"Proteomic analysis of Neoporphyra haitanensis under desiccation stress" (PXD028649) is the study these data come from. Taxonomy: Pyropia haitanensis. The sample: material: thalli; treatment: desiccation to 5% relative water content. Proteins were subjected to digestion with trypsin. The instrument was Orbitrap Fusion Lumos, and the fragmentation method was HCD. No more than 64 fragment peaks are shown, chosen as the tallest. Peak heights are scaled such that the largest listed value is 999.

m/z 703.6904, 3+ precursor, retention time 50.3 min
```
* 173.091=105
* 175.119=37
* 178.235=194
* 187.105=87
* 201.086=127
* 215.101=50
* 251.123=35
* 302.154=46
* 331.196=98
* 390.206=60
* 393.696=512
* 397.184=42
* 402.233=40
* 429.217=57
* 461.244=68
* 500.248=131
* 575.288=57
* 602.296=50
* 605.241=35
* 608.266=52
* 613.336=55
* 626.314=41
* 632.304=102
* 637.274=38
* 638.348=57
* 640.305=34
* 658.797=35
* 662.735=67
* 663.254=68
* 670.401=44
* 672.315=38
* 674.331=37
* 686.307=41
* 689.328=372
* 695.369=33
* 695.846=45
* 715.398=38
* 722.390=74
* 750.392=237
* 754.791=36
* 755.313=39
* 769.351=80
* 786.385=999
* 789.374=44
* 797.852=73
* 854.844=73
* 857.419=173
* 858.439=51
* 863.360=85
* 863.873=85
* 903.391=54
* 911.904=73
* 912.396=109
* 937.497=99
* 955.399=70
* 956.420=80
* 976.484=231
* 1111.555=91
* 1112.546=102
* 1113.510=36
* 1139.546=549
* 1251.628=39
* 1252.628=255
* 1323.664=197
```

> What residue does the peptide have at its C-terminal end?
Arginine, R.

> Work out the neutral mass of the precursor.
2108.049 Da, found by subtracting 1.00728 from the m/z and multiplying the difference by 3.

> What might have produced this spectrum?
(pyro)-QIFQLHPEYIAPGGNAAGSR
Match probability: 0.99

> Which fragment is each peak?
175.119 is y1, 390.206 is y4, 393.696 is y9++, 397.184 is internal-PGGNA, 429.217 is y10++, 461.244 is y5, 500.248 is b4, 575.288 is y6, 613.336 is b5, 632.304 is y7, 689.328 is y8, 722.390 is a6, 750.392 is b6, 769.351 is y9-NH3, 786.385 is y9, 857.419 is y10, 976.484 is b8, 1111.555 is a9, 1139.546 is b9, 1252.628 is b10, 1323.664 is b11

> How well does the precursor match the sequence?
Theoretical m/z = 703.6886, thus error = +2.6 ppm.

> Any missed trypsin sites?
Count: 0.

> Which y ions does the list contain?
y1, y4, y5, y6, y7, y8, y9 and y10.